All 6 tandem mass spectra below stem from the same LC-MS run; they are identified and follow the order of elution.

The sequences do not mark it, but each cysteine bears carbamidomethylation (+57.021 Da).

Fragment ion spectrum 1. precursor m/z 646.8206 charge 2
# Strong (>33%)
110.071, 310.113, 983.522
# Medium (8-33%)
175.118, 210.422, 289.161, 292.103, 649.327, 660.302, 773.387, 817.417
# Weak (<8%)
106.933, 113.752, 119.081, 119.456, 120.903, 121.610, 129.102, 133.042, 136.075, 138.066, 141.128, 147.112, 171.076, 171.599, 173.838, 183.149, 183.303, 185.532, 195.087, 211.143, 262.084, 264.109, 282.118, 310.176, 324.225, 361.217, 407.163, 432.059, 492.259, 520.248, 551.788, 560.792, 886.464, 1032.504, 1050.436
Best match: DGHPIIAANDNR (0.99)
Error: -0.2 ppm
Explained intensity: 74%
Source protein: receptor protein-tyrosine kinase (LOC116287949, A0A6P8H4Q2)
Precursor neutral mass: 1291.627 Da
Residues whose order the peaks leave open: D1-G2, A7-D10
Fragment assignments:
mz,ion
110.071,Imm-H
175.118,y1
183.149,int. PI-CO
195.087,int. GH
211.143,int. PI
282.118,a3
289.161,y2
292.103,b3-H2O
310.113,b3
324.225,int. PII
407.163,b4
492.259,y9++
520.248,b5
551.788,y10-H2O++
560.792,y10++
660.302,y6
773.387,y7
886.464,y8
983.522,y9

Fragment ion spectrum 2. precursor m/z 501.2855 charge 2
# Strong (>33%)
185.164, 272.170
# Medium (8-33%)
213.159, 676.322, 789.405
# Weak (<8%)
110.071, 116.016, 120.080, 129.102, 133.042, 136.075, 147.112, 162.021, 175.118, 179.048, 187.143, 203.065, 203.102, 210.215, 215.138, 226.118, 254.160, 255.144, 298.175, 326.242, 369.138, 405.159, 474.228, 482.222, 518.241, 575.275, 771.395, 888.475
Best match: LVLTTSDPR (0.99)
Error: +1.1 ppm
Explained intensity: 89%
Source protein: Uncharacterized protein LOC116303960 (LOC116303960, A0A6P8IT64)
Precursor neutral mass: 1000.556 Da
Residues whose order the peaks leave open: S6-D7
Fragment assignments:
mz,ion
175.118,y1
185.164,a2
187.143,int. LT-CO
203.065,int. SD
203.102,int. TT
213.159,b2
215.138,int. LT
254.160,y2-H2O
255.144,y2-NH3
272.170,y2
326.242,b3
405.159,int. TTSD
474.228,y4
575.275,y5
676.322,y6
771.395,y7-H2O
789.405,y7
888.475,y8

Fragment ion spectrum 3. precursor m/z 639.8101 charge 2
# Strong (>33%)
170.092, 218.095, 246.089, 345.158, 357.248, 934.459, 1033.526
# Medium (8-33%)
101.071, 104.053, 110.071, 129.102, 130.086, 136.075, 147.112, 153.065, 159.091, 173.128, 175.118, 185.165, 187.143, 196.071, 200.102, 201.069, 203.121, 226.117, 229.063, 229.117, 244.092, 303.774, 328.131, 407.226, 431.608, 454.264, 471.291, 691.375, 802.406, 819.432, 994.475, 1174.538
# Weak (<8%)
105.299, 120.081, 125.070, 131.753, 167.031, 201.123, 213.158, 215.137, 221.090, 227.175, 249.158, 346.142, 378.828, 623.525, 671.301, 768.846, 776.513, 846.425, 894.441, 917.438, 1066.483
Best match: NMVDQGYNPLK (0.99)
Error: -1.4 ppm
Explained intensity: 63%
Source protein: Angiotensin-converting enzyme (LOC116302489, A0A6P8IMP8)
Precursor neutral mass: 1277.606 Da
Residues whose order the peaks leave open: N1-M2, G6-Y7, P9-L10
Fragment assignments:
mz,ion
101.071,Imm-Q
104.053,Imm-M
129.102,y1-H2O
130.086,y1-NH3
136.075,Imm-Y
147.112,y1
218.095,a2
221.090,int. GY
229.063,b2-NH3
244.092,int. DQ
246.089,b2
328.131,b3-NH3
345.158,b3
346.142,int. MVD
357.248,y3
454.264,y4-NH3
471.291,y4
691.375,y6
802.406,y7-NH3
819.432,y7
917.438,y8-NH3
934.459,y8
1033.526,y9

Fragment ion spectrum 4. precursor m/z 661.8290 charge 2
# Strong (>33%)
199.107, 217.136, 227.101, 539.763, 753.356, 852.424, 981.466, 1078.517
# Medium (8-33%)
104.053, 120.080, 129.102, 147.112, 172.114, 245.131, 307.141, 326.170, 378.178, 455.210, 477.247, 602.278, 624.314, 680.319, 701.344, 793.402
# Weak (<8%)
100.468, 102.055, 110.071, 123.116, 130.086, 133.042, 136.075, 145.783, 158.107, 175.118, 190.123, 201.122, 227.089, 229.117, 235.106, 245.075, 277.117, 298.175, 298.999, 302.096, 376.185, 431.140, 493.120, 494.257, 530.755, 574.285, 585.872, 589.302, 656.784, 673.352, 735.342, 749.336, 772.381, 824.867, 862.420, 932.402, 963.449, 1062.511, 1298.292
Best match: MLPEVEFVACK (0.99)
Error: +1.8 ppm
Explained intensity: 82%
Source protein: Uncharacterized methyltransferase-like C25B8.10 isoform X1 (LOC116290376, A0A6P8H9Y5)
Precursor neutral mass: 1321.643 Da
Residues whose order the peaks leave open: M1-L2
Fragment assignments:
mz,ion
102.055,Imm-E
104.053,Imm-M
120.080,Imm-F
129.102,y1-H2O
130.086,y1-NH3
133.042,Imm-C(cam)
147.112,y1
199.107,int. PE-CO
201.122,int. EV-CO
217.136,a2
227.101,int. PE
229.117,int. EV
245.131,b2
277.117,int. EF
307.141,y2
326.170,int. PEV
376.185,int. VEF
378.178,y3
455.210,int. PEVE
477.247,y4
530.755,y9-H2O++
539.763,y9++
602.278,int. PEVEF
624.314,y5
701.344,int. PEVEFV
735.342,y6-H2O
753.356,y6
852.424,y7
963.449,y8-H2O
981.466,y8
1078.517,y9

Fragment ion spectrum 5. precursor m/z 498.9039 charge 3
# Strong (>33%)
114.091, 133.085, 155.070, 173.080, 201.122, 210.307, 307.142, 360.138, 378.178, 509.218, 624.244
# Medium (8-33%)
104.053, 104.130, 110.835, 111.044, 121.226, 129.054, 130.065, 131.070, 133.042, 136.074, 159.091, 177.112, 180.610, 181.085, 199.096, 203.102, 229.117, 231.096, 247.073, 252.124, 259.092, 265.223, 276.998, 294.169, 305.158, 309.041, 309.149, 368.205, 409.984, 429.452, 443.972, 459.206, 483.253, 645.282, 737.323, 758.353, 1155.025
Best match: TEEVWLLDMACK (0.99)
Error: +0.3 ppm
Explained intensity: 38%
Precursor neutral mass: 1493.690 Da
Residues whose order the peaks leave open: T1-E2, C11-K12
Fragment assignments:
mz,ion
104.053,Imm-M
133.042,Imm-C(cam)
159.091,Imm-W
203.102,a2
231.096,b2
307.142,y2
360.138,b3
378.178,y3
459.206,b4
509.218,y4
624.244,y5
645.282,b5
737.323,y6

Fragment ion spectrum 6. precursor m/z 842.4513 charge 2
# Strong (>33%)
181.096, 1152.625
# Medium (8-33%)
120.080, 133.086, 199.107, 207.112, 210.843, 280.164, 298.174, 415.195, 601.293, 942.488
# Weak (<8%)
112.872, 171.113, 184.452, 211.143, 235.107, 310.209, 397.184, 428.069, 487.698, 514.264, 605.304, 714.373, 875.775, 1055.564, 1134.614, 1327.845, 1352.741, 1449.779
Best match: SFPTVPLVELGSFYK (0.99)
Error: -2.3 ppm
Explained intensity: 82%
Source protein: UTP--glucose-1-phosphate uridylyltransferase (LOC116294383, A0A6P8HYV3)
Precursor neutral mass: 1682.888 Da
Residues whose order the peaks leave open: S1-F2, T4-V5, V8-E9, G11-K15
Fragment assignments:
mz,ion
120.080,Imm-F
171.113,int. LG
181.096,int. PT-H2O
199.107,int. PT
207.112,a2
211.143,int. PL
235.107,b2
280.164,int. PTV-H2O
298.174,int. PTV
310.209,int. VPL
415.195,b4-H2O
514.264,b5-H2O
601.293,y5
714.373,y6
942.488,y8
1055.564,y9
1134.614,y10-H2O
1152.625,y10
1352.741,y12
1449.779,y13

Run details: The sample derives from Actinia fragacea. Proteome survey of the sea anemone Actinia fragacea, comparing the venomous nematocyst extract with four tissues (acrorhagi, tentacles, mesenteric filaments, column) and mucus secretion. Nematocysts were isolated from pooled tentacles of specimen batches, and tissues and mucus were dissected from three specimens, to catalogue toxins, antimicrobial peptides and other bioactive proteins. The peptides come from proteins digested with trypsin. MS instrument: Q Exactive HF.